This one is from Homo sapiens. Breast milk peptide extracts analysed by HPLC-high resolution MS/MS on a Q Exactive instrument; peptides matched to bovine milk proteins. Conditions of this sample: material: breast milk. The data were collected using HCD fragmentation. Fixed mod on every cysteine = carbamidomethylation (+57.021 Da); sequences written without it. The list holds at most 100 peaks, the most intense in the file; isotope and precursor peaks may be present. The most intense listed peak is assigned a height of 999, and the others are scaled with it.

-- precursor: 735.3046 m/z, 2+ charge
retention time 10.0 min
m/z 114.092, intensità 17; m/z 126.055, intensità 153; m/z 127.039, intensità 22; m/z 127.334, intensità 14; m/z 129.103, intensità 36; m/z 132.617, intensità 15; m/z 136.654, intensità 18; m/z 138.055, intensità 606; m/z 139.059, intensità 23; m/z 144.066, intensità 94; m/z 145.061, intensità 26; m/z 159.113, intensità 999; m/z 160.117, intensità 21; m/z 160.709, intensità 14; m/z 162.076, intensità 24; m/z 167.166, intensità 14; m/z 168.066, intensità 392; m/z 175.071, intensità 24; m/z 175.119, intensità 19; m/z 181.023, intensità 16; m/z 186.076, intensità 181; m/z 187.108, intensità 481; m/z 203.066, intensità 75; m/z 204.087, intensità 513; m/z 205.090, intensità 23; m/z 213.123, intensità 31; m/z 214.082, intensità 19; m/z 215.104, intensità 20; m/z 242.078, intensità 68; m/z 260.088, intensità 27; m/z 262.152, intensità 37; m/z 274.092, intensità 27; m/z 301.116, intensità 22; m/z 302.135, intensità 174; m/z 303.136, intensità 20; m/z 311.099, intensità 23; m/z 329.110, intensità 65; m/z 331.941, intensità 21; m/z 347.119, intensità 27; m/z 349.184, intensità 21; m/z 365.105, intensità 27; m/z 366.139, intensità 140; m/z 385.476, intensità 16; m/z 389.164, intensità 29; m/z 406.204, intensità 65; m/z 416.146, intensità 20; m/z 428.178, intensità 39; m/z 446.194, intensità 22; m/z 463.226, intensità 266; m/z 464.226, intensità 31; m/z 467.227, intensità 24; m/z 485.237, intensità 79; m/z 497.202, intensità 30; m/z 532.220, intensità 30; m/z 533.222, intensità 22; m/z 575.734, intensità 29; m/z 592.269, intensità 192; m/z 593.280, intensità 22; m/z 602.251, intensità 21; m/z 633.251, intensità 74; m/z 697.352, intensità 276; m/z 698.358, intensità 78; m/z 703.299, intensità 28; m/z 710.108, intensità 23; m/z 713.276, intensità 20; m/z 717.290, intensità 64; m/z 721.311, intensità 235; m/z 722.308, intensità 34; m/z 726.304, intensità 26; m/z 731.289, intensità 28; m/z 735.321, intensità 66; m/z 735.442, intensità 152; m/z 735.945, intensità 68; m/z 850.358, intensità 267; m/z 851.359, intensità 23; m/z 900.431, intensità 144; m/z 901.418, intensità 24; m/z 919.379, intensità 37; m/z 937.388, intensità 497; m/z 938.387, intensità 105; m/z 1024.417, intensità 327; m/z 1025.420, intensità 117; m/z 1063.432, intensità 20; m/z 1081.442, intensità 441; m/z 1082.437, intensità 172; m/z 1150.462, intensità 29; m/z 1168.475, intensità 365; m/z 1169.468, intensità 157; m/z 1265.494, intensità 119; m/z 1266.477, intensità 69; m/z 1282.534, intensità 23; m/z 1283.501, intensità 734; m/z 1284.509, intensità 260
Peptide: SVDSGSSEEQ[Deamidated]GGSSR
Confidence: near certain
Other candidates: -
Mods: deamidation on Q10
Formula: C54H88N18O30
Protein match: Polymeric immunoglobulin receptor (PIGR, P01833)
Residues: 624-638
Protein's organism: Homo sapiens
Peak labels: 175.119 = y1, 262.152 = y2, 349.184 = y3, 406.204 = y4, 463.226 = y5, 592.269 = y6, 721.311 = y7, 850.358 = y8, 937.388 = y9, 1024.417 = y10, 1081.442 = y11, 1168.475 = y12, 1283.501 = y13, 187.108 = b2, 302.135 = b3, 389.164 = b4, 703.299 = y7-H2O, 919.379 = y9-H2O, 1063.432 = y11-H2O, 532.220 = y11-H2O++, 1150.462 = y12-H2O, 575.734 = y12-H2O++, 1265.494 = y13-H2O, 1266.477 = y13-NH3, 633.251 = y13-H2O++, 428.178 = b5-H2O, 731.289 = b8-H2O, 159.113 = a2, 726.304 = precursor-H2O++, 145.061 = internal SG, 175.071 = internal SS, 203.066 = internal DS, 215.104 = internal VD, 242.078 = internal DSG-H2O, 260.088 = internal DSG, 347.119 = internal DSGS, 160.117 = a2 iso1, 303.136 = b3 iso1, 464.226 = y5 iso1, 722.308 = y7 iso1, 851.359 = y8 iso1, 938.387 = y9 iso1, 1025.420 = y10 iso1, 1082.437 = y11 iso1, 1169.468 = y12 iso1, 1284.509 = y13 iso1